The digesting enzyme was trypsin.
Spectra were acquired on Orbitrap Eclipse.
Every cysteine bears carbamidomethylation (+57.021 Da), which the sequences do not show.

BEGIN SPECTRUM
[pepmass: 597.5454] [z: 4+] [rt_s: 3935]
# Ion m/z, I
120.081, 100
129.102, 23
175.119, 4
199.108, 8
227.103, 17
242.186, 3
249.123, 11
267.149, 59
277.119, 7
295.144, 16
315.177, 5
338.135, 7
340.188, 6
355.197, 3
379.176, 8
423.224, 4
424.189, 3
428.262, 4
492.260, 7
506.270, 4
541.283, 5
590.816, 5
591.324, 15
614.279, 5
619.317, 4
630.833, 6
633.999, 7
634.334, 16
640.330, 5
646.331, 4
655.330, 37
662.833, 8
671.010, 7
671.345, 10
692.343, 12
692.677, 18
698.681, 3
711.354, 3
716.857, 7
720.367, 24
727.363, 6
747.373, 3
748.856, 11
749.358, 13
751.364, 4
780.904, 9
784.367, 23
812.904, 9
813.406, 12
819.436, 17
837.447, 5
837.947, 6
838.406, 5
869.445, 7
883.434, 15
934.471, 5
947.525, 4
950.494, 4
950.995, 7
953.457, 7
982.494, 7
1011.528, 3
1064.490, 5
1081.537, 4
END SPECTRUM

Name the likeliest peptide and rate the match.
FFEPEIKGDSPEKVEYIGM(ox)R - firm

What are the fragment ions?
- 120.081: Imm-F
- 175.119: y1
- 199.108: internal-EP-CO
- 227.103: internal-EP
- 242.186: internal-IK
- 249.123: internal-FE-CO
- 267.149: a2
- 277.119: internal-FE
- 295.144: b2
- 315.177: y3-CH4SO
- 340.188: internal-PEI
- 355.197: internal-PEK
- 379.176: y3
- 424.189: b3
- 428.262: y4-CH4SO
- 492.260: y4
- 506.270: y8²⁺
- 591.324: y5-CH4SO
- 619.317: y10²⁺
- 630.833: y11-CH4SO²⁺
- 640.330: internal-PEIKGD
- 655.330: y5
- 662.833: y11²⁺
- 716.857: y13-CH4SO²⁺
- 720.367: y6-CH4SO
- 747.373: y19³⁺
- 748.856: y13²⁺
- 749.358: y13²⁺ isotope
- 780.904: y14-CH4SO²⁺
- 784.367: y6
- 812.904: y14²⁺
- 813.406: y14²⁺ isotope
- 819.436: y7-CH4SO
- 837.447: y15-CH4SO²⁺
- 837.947: y15-CH4SO²⁺ isotope
- 869.445: y15²⁺
- 883.434: y7
- 950.494: y17-CH4SO²⁺
- 950.995: y17-CH4SO²⁺ isotope
- 982.494: y17²⁺
- 1011.528: y8